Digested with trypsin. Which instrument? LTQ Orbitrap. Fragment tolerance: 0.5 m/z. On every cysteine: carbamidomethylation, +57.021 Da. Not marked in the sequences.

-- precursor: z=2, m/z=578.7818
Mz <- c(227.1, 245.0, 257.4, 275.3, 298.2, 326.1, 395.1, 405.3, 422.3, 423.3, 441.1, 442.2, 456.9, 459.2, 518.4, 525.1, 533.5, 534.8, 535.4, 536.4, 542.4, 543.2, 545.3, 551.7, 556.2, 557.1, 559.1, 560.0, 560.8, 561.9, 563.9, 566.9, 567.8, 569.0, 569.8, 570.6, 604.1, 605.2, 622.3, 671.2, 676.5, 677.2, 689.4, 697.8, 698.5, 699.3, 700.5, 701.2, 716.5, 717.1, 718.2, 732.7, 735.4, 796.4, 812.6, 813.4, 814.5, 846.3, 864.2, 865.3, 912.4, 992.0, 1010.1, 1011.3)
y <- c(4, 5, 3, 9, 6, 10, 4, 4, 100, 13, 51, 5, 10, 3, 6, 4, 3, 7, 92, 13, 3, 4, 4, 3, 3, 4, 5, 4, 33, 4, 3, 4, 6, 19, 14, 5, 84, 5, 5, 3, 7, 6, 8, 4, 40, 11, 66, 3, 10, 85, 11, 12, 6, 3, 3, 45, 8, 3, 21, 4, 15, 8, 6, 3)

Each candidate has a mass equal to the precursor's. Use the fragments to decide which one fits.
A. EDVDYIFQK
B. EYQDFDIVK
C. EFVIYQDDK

A
Count of matched b and y ions: 12 for A, 3 for B and 2 for C.

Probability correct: 99%
Peak assignments: b2-H2O 227.1, y2 275.3, b3-H2O 326.1, y3-NH3 405.3, y3 422.3, y3 M+1 423.3, y7++ 456.9, b4 459.2, y4-NH3 518.4, y4 535.4, y4 M+1 536.4, b5 622.3, y5 698.5, y5 M+1 699.3, b6 735.4, y6-NH3 796.4, y6 813.4, y6 M+1 814.5